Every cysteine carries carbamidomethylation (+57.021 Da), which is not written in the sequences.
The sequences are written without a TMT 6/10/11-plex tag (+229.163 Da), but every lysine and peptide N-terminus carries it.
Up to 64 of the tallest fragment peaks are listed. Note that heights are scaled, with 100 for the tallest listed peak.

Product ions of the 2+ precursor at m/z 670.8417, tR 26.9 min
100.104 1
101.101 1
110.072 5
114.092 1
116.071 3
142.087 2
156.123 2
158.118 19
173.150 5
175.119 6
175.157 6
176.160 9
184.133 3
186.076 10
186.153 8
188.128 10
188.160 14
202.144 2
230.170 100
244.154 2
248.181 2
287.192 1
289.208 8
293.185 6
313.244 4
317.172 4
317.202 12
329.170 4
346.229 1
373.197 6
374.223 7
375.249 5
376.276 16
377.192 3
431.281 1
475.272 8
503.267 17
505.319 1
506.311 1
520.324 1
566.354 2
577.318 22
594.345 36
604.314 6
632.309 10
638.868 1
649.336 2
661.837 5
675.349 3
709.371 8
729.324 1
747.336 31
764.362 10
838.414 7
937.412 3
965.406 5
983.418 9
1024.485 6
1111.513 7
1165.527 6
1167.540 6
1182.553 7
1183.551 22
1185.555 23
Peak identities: tag ion = 230.170; a1 = 289.208; b1 = 317.202; a2 = 346.229; b2 = 374.223; y1 = 376.276; a3 = 475.272; b3 = 503.267; y2-NH3 = 577.318; y2 = 594.345; a4 = 604.314; b4 = 632.309; precursor-H2O++ = 661.837; y3 = 709.371; b5-H2O = 729.324; b5 = 747.336; y4 = 838.414; a6 = 937.412; b6 = 965.406; y6 = 1024.485
ID: SGEEDW[Dioxidation]K, high, 90%
Molecular formula: C52[13C]8H91N11[15N]2O21
Theoretical neutral mass: 1339.6662 Da
Share of listed intensity explained: 56%
Bonds covered: 6 of 6
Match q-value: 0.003
Protein match: Supervillin (Svil, Q8K4L3)

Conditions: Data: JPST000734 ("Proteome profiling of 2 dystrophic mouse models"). Sample source (organism): Mus musculus. The peptides come from proteins digested with trypsin. Acquisition: HCD on Q Exactive.